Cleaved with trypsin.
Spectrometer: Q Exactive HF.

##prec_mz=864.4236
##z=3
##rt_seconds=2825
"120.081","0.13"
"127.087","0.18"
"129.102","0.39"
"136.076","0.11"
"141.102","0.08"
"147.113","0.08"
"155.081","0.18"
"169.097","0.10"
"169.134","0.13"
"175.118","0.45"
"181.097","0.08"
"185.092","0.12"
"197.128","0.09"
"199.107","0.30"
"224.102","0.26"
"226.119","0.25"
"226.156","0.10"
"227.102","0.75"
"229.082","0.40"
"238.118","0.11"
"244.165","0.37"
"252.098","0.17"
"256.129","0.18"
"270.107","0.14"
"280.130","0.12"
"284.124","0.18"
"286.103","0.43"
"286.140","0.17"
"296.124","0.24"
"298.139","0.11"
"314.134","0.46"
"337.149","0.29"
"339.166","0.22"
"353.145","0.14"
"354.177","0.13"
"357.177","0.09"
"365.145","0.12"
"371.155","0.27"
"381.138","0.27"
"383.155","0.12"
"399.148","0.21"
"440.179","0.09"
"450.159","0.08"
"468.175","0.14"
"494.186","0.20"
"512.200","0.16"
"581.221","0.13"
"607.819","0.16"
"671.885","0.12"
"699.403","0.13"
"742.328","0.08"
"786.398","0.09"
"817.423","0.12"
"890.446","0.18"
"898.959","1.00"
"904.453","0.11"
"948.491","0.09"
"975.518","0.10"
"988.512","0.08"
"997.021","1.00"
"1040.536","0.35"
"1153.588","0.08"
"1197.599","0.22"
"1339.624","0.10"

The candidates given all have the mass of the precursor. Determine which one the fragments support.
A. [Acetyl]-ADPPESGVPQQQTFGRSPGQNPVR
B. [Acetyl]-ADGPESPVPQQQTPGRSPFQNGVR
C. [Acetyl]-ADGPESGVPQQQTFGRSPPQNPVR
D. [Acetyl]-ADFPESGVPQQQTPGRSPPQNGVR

[Acetyl]-ADGPESPVPQQQTPGRSPFQNGVR, labeled B. How many b and y ions match? 6 for A, 14 for B, 8 for C and 2 for D.

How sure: very high, 99%
Fragment assignments: immonium F 120.081 | internal-GP-CO 127.087 | internal-GP 155.081 | internal-PV-CO 169.134 | y1 175.118 | internal-TP-H2O 181.097 | internal-SP 185.092 | internal-PV 197.128 | internal-TP 199.107 | internal-PQ 226.119 | internal-PE 227.102 | b2 229.082 | internal-TPG-H2O 238.118 | internal-TPG 256.129 | internal-DGP 270.107 | internal-GPE 284.124 | b3 286.103 | internal-PES-H2O 296.124 | internal-PES 314.134 | internal-PQQ 354.177 | b4-H2O 365.145 | internal-GPES 371.155 | b4 383.155 | internal-DGPE 399.148 | b5-H2O 494.186 | b5 512.200 | b6-H2O 581.221 | y11++ 607.819 | y14++ 786.398 | y7 817.423 | y16-NH3++ 890.446 | y16++ 898.959 | y8 904.453 | y17++ 948.491 | y18-NH3++ 988.512 | y18++ 997.021 | y19++ 1040.536 | y21++ 1153.588 | y11-NH3 1197.599